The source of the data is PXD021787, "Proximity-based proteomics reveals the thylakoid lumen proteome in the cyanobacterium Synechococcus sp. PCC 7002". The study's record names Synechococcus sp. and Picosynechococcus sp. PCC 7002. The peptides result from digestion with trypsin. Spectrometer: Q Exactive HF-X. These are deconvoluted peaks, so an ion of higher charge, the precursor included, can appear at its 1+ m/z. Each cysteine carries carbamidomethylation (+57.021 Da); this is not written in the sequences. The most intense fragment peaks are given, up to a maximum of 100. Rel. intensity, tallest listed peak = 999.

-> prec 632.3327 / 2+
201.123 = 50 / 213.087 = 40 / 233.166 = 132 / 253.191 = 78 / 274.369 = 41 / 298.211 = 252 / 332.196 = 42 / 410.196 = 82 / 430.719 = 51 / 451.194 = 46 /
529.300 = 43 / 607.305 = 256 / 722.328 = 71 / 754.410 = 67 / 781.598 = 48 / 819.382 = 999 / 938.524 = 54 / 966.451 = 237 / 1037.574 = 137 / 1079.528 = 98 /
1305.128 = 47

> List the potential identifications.
LALFPDTETTR
Match probability: 99%

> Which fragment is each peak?
y7 819.38, y5 607.31, b3 298.21, y8 966.45, y9 1079.53, y7 2+ 410.20, y6 722.33, internal ALF 332.20, internal PD 213.09

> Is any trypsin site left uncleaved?
No site was missed.